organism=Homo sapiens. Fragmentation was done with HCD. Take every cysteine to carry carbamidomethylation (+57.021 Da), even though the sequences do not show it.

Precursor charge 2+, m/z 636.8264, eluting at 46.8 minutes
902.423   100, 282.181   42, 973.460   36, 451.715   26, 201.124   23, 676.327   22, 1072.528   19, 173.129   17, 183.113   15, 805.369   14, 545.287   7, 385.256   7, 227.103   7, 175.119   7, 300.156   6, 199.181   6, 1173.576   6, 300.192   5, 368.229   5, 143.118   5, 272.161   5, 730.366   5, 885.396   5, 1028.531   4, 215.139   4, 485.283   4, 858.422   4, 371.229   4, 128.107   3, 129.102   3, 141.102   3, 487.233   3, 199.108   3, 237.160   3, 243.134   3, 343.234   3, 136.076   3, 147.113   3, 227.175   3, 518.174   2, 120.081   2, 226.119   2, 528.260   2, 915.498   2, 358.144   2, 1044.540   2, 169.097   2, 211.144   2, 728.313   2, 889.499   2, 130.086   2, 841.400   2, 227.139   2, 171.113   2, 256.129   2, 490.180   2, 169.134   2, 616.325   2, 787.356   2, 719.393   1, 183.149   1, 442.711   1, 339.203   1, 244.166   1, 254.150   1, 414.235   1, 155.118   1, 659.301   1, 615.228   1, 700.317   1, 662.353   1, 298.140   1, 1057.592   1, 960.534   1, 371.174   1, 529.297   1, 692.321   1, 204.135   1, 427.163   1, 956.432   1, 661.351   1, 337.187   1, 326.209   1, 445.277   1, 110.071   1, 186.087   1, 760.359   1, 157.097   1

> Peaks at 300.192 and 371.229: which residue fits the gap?
The difference is 71.037, which corresponds to alanine (A), residue mass 71.037.

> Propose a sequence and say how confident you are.
VTVAPEMCPIR
ID confidence: 99%
Next best: n/a

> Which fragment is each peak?
175.119: y1
385.256: y3
545.287: y4
676.327: y5
805.369: y6
902.423: y7
451.715: y7 2+
973.460: y8
487.233: y8 2+
1072.528: y9
1173.576: y10
201.124: b2
300.192: b3
371.229: b4
368.229: y3-NH3
528.260: y4-NH3
659.301: y5-NH3
787.356: y6-H2O
885.396: y7-NH3
442.711: y7-H2O 2+
956.432: y8-NH3
183.113: b2-H2O
282.181: b3-H2O
173.129: a2
343.234: a4
141.102: internal AP-CO
143.118: internal VA-CO
169.097: internal AP
171.113: internal VA
183.149: internal PI-CO
199.108: internal PE-CO
211.144: internal PI
227.103: internal PE
254.150: internal TVA-H2O
272.161: internal TVA
298.140: internal APE
358.144: internal PEM
371.174: internal CPI
518.174: internal PEMC
615.228: internal PEMCP
728.313: internal PEMCPI